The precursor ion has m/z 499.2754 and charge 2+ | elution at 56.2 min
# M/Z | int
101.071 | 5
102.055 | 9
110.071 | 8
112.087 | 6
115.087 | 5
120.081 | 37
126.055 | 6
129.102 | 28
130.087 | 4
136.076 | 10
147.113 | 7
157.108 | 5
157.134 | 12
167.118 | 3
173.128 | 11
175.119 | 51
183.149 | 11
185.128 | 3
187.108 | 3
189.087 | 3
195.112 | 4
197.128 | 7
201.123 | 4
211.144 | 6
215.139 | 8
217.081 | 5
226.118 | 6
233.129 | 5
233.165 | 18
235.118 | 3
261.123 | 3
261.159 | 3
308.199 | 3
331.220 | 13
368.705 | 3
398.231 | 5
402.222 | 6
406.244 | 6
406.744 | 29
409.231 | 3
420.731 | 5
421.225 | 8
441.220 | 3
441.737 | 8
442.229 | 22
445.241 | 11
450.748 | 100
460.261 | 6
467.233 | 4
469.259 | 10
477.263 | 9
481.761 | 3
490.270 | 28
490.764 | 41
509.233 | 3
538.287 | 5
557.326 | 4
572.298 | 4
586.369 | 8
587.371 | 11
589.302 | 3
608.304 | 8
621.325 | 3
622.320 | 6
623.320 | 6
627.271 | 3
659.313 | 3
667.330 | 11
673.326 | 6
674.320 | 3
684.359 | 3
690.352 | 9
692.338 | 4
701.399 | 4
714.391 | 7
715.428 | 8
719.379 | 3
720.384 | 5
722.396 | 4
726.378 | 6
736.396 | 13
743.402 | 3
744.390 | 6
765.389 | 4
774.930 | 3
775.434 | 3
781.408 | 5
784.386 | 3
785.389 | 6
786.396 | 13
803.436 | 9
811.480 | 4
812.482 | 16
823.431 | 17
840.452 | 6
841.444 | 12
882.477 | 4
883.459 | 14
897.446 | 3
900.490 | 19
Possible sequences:
#1 PPLTEERR (prob. 99%)
PTMs: none
Molecular formula: C42H72N14O14
Theoretical neutral mass: 996.5352 Da
Mass error: +1.0 ppm
Matched intensity: 44%
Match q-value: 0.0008
Measured neutral mass: 996.536 Da
Termini: one end was not made by the enzyme
Residues whose order the peaks leave open: none
Peaks accounted for: 175.119 y1 +R, 331.220 y2 +R, 460.261 y3 +E, 589.302 y4 +E, 690.352 y5 +T, 803.436 y6 +L, 402.222 y6²⁺, 900.490 y7 +P, 450.748 y7²⁺, 195.112 b2 +PP, 308.199 b3 +L, 538.287 b5 +TE, 667.330 b6 +E, 823.431 b7 +R, 157.108 y1-H2O, 673.326 y5-NH3, 882.477 y7-H2O, 883.459 y7-NH3, 167.118 a2, 490.270 precursor-H2O²⁺, 490.764 precursor-NH3²⁺, 183.149 int PL-CO, 197.128 int LT-H2O, 211.144 int PL, 215.139 int LT, 726.378 int PLTEER, 102.055 immonium E, 112.087 immonium R-NH3

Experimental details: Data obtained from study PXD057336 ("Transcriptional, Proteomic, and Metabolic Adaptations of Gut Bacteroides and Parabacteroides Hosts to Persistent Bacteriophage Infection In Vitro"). Peptides were generated by digestion with trypsin. Instrument = Orbitrap Exploris 480; fragmentation = HCD.